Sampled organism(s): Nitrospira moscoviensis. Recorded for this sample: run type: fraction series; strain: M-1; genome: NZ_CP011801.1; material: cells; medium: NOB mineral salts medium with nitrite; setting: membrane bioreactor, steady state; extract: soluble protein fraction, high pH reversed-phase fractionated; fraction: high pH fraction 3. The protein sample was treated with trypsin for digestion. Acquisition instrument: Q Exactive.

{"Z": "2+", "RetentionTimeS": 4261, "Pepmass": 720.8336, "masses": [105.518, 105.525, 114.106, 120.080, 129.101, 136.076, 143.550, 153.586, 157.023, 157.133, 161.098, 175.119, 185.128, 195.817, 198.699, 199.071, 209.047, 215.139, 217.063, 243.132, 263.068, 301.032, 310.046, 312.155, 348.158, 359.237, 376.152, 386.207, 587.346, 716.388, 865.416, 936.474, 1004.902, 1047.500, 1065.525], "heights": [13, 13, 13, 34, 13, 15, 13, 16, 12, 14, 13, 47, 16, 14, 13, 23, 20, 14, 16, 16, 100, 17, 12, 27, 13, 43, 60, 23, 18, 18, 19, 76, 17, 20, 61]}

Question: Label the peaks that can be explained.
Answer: 175.119 (y1) | 359.237 (y3) | 587.346 (y5) | 716.388 (y6) | 936.474 (y8) | 1065.525 (y9) | 263.068 (b2) | 376.152 (b3) | 1047.500 (y9-H2O) | 199.071 (b2-CH4SO) | 312.155 (b3-CH4SO) | 348.158 (a3) | 157.133 (int(AL-CO)) | 185.128 (int(AL)) | 215.139 (int(IE-CO)) | 243.132 (int(IE)) | 136.076 (immonium Y)

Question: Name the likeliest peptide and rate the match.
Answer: M[+15.9949]DIEGYELDALR, 99%

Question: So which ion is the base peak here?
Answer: Identity of m/z 263.068: b2 - the first 2 residues (MD), charge 1+.

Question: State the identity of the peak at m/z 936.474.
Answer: mz=936.474; ion=y8; description=the last 8 residues (GYELDALR), charge 1+

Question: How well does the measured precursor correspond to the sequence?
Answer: Error -5.3 ppm vs. calculated m/z 720.8374.

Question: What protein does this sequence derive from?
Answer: Methyltransferase FkbM domain-containing protein (NITMOv2_3503, A0A0K2GG09), residues 166 to 177.